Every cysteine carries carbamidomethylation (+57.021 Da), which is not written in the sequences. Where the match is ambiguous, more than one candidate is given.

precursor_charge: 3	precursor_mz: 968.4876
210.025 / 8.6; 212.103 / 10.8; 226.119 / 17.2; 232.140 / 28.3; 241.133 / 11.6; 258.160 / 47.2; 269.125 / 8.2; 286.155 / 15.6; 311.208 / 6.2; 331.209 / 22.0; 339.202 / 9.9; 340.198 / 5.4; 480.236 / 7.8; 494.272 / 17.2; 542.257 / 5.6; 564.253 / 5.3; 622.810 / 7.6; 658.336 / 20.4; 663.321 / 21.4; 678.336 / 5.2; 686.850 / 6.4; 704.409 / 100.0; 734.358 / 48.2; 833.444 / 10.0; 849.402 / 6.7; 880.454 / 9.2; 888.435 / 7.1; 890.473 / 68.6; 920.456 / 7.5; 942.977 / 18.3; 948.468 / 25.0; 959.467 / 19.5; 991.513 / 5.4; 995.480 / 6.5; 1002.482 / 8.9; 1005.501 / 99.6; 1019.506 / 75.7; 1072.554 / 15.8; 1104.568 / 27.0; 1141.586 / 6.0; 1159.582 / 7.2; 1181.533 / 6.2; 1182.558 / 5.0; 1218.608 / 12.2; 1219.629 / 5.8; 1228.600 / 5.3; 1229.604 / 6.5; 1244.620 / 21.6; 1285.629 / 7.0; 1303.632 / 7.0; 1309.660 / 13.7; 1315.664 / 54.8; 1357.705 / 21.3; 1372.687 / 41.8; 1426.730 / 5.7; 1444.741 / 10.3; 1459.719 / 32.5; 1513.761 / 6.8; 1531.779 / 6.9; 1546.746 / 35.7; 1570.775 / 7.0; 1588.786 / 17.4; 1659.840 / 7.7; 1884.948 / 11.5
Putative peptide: WVPASHGNVAPGALSSGPNVDGEPLYVGR
Probability: 99%
Mass error: +1.6 ppm; Bond coverage: 19 of 28; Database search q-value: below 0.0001; Organism: Drosophila melanogaster; Measured neutral mass: 2902.441 Da; Stretches of unproven order: W1-V2, P3-H6, G7-N8, P11-A13, P24-L25, G28-R29
Peaks accounted for:
210.025 / 8.6 ?; 212.103 / 10.8 internal PN; 226.119 / 17.2 internal APG; 232.140 / 28.3 y2; 241.133 / 11.6 ?; 258.160 / 47.2 a2; 269.125 / 8.2 internal GPN; 286.155 / 15.6 b2; 311.208 / 6.2 ?; 331.209 / 22.0 y3; 339.202 / 9.9 internal PGAL; 340.198 / 5.4 ?; 480.236 / 7.8 ?; 494.272 / 17.2 y4; 542.257 / 5.6 ?; 564.253 / 5.3 internal PASHGN; 622.810 / 7.6 b13^2+; 658.336 / 20.4 y12^2+; 663.321 / 21.4 ?; 678.336 / 5.2 b6; 686.850 / 6.4 y13^2+; 704.409 / 100.0 y6; 734.358 / 48.2 ?; 833.444 / 10.0 y7; 849.402 / 6.7 b8; 880.454 / 9.2 ?; 888.435 / 7.1 ?; 890.473 / 68.6 y8; 920.456 / 7.5 ?; 942.977 / 18.3 y19^2+; 948.468 / 25.0 b9; 959.467 / 19.5 ?; 991.513 / 5.4 a10; 995.480 / 6.5 ?; 1002.482 / 8.9 b10-17; 1005.501 / 99.6 y9; 1019.506 / 75.7 b10; 1072.554 / 15.8 ?; 1104.568 / 27.0 y10; 1141.586 / 6.0 ?; 1159.582 / 7.2 ?; 1181.533 / 6.2 ?; 1182.558 / 5.0 ?; 1218.608 / 12.2 y11; 1219.629 / 5.8 ?; 1228.600 / 5.3 ?; 1229.604 / 6.5 ?; 1244.620 / 21.6 b13; 1285.629 / 7.0 ?; 1303.632 / 7.0 ?; 1309.660 / 13.7 y27^2+; 1315.664 / 54.8 y12; 1357.705 / 21.3 b14; 1372.687 / 41.8 y13; 1426.730 / 5.7 b15-18; 1444.741 / 10.3 b15; 1459.719 / 32.5 y14; 1513.761 / 6.8 b16-18; 1531.779 / 6.9 b16; 1546.746 / 35.7 y15; 1570.775 / 7.0 b17-18; 1588.786 / 17.4 b17; 1659.840 / 7.7 y16; 1884.948 / 11.5 y19

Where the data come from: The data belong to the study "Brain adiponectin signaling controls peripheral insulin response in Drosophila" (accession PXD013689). The material is from Drosophila melanogaster. Anti-Myc µMACS immunoprecipitation from whole larval lysate, SDS elution, trypsin digestion, nanoLC-MS/MS on EASY-nLC 1000 with Q Exactive Plus; Mascot/Proline identification, spectral-count quantification with an edgeR negative-binomial test. Sample details: material: whole larvae lysate; extract: anti-Myc immunoprecipitation. Peptides were generated by digestion with trypsin.